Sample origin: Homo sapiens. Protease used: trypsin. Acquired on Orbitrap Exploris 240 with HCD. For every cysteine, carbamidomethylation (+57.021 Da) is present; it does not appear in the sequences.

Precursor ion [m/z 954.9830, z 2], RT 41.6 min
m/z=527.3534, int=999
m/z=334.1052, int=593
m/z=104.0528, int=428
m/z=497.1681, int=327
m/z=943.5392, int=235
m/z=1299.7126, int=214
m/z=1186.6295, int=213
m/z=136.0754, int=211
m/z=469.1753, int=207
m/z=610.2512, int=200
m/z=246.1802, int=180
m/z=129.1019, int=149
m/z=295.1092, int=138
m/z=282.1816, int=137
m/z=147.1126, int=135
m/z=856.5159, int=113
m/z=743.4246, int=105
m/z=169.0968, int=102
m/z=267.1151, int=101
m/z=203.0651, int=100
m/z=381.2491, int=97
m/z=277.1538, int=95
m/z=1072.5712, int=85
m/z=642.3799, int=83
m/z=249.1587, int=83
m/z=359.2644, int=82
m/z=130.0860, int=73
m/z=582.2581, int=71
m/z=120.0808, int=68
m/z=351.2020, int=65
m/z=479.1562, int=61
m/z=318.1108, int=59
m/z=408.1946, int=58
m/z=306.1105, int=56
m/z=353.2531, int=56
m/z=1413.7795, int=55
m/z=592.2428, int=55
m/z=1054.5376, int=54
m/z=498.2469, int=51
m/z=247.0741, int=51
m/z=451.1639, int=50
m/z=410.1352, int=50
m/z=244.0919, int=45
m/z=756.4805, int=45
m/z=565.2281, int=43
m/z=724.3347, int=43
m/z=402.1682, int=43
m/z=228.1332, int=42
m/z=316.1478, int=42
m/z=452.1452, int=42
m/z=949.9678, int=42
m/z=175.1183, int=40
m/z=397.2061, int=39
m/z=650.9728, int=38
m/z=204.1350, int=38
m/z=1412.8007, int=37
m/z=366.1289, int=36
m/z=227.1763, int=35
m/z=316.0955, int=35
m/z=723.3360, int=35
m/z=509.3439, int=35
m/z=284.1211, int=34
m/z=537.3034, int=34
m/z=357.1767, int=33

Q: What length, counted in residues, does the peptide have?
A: 17 residues long.

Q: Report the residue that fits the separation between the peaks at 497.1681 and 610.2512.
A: It works out to 113.0831, which fits leucine or isoleucine (L/I) (residue mass 113.0841).

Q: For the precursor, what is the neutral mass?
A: 1907.951 Da, from (m/z − 1.00728) × 2.

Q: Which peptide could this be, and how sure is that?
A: SDMYILNESLTDPAIVK
ID confidence: confident

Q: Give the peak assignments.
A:
* 527.3534 = y5
* 334.1052 = b3
* 104.0528 = immonium M
* 497.1681 = b4
* 943.5392 = y9
* 1299.7126 = y12
* 1186.6295 = y11
* 136.0754 = immonium Y
* 469.1753 = a4
* 610.2512 = b5
* 246.1802 = y2
* 129.1019 = y1-H2O
* 295.1092 = int. MY
* 282.1816 = int. PAI
* 147.1126 = y1
* 856.5159 = y8
* 743.4246 = y7
* 169.0968 = int. PA
* 267.1151 = int. MY-CO
* 203.0651 = b2
* 381.2491 = int. PAIV
* 277.1538 = int. YI
* 642.3799 = y6
* 249.1587 = int. YI-CO
* 359.2644 = y3
* 130.0860 = y1-NH3
* 582.2581 = a5
* 479.1562 = b4-H2O
* 408.1946 = int. MYI
* 306.1105 = a3
* 592.2428 = b5-H2O
* 247.0741 = int. DM
* 410.1352 = int. DMY
* 244.0919 = int. NE
* 228.1332 = int. LN
* 397.2061 = int. DPAI
* 1412.8007 = y13
* 227.1763 = int. IL
* 316.0955 = b3-H2O
* 723.3360 = b6
* 284.1211 = int. DPA
* 357.1767 = int. LNE